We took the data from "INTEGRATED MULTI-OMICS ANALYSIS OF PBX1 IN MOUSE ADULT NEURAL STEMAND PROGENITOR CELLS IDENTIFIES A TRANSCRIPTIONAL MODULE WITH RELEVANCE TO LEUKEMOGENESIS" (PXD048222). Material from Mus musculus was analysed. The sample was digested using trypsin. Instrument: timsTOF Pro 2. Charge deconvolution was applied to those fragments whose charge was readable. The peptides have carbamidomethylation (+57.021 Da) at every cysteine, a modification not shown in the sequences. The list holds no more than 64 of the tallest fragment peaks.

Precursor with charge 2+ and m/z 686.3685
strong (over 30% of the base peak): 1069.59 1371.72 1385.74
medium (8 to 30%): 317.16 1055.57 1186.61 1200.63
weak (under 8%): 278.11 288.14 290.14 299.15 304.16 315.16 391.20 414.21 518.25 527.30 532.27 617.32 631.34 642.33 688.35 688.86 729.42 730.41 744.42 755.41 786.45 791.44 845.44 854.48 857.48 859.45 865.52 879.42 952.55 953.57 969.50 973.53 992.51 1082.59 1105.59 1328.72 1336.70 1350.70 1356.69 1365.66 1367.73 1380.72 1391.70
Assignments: 290.14 (y2), 518.25 (y4), 617.32 (y5), 730.41 (y6), 845.44 (y7), 1055.57 (y9), 1186.61 (y10), 317.16 (b3), 414.21 (b4), 527.30 (b5), 642.33 (b6), 755.41 (b7), 854.48 (b8), 1082.59 (b10), 299.15 (b3-H2O), 1371.72 (p)
Sequence: GKMPIDLVIDDR
ID confidence: high
Chemical formula: C59H102N16O19S
Theoretical neutral mass: 1370.7228 Da
Precursor mass error: -0.2 ppm
Matched intensity: 35%
Protein's organism: Mus musculus
Precursor neutral mass: 1370.722 Da
Residues the ladder does not order: G1-K2, I9-D10, D11-R12